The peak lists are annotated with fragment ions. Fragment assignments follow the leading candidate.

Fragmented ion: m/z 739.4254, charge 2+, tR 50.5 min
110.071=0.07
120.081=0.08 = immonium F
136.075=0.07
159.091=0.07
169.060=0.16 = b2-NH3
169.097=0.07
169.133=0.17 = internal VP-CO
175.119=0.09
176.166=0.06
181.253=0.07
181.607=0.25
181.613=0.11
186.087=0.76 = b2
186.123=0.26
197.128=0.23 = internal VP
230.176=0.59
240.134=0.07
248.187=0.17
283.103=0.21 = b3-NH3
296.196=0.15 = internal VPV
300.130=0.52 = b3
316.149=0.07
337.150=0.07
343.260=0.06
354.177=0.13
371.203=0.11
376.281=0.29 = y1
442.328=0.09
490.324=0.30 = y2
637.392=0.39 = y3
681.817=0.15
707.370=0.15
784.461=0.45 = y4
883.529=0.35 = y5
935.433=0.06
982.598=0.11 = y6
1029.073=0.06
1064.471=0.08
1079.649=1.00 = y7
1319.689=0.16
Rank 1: GQNVPVVFFNK[TMT6plex]
Certainty: very strong
Modifications: a TMT 6/10/11-plex tag on K11 | Elemental formula: C67[13C]4H109N16[15N]O17 | Theoretical neutral mass: 1476.8292 Da | Precursor mass error: +4.8 ppm | From protein: D-galactose/methyl-galactoside binding periplasmic protein MglB (mglB, P0AEE5) | Protein positions: 105-115 | Organism: Escherichia coli | Precursor neutral mass: 1476.836 Da | Order taken from the database: G1-Q2

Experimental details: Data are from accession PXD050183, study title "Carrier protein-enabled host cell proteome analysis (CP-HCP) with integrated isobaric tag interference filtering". Species of origin: Escherichia coli. Digest: trypsin. Setup: Orbitrap Fusion, HCD.